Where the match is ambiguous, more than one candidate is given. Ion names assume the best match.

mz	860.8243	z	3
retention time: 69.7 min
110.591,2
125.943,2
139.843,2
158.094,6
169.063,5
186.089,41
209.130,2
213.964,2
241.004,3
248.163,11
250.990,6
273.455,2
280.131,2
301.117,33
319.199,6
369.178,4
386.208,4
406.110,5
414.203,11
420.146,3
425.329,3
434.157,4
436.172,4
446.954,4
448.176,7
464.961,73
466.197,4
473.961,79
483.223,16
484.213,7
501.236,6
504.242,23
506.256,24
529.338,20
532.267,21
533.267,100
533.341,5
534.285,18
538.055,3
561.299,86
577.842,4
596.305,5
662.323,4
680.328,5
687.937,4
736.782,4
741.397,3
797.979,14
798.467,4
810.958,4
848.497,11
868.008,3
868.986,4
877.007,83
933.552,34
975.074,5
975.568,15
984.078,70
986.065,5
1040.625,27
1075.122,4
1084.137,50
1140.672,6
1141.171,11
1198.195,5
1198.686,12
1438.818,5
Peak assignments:
* 248.163 = y2 +TK
* 319.199 = y3 +A
* 529.338 = y5 +PL
* 797.979 = y15^2+
* 848.497 = y16^2+ +T
* 877.007 = y17^2+ +G
* 933.552 = y18^2+ +L
* 984.078 = y19^2+ +T
* 1040.625 = y20^2+ +I
* 1084.137 = y21^2+ +S
* 1140.672 = y22^2+ +L
* 1198.195 = y23^2+ +D
* 186.089 = b2 +NA
* 301.117 = b3 +D
* 414.203 = b4 +L
* 501.236 = b5 +S
* 868.008 = y17-H2O^2+
* 975.074 = y19-H2O^2+
* 975.568 = y19-NH3^2+
* 1075.122 = y21-H2O^2+
* 169.063 = b2-NH3
* 483.223 = b5-H2O
* 484.213 = b5-NH3
* 596.305 = b6-H2O
* 158.094 = a2
* 386.208 = a4
* 1141.171 = y22^2+ isotope
* 1198.686 = y23^2+ isotope
What it could be:
1. NADLSITLGTSLQIRPSGNLPLATK [very strong]
Elemental formula: C112H194N32O37; Calculated monoisotopic mass: 2579.4283 Da; Precursor mass error: +8.8 ppm; Bond coverage: 12 of 24; Source protein: NAD-dependent protein deacylase sirtuin-6 (SIRT6, Q8N6T7); Position in protein: 206-230; Neutral mass: 2579.451 Da; Residues whose order the peaks leave open: N1-A2, S11-L20, P21-L22, T24-K25

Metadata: Sampled organism(s): Homo sapiens. Peptides were produced with trypsin as the protease. Peptide fragmentation: HCD.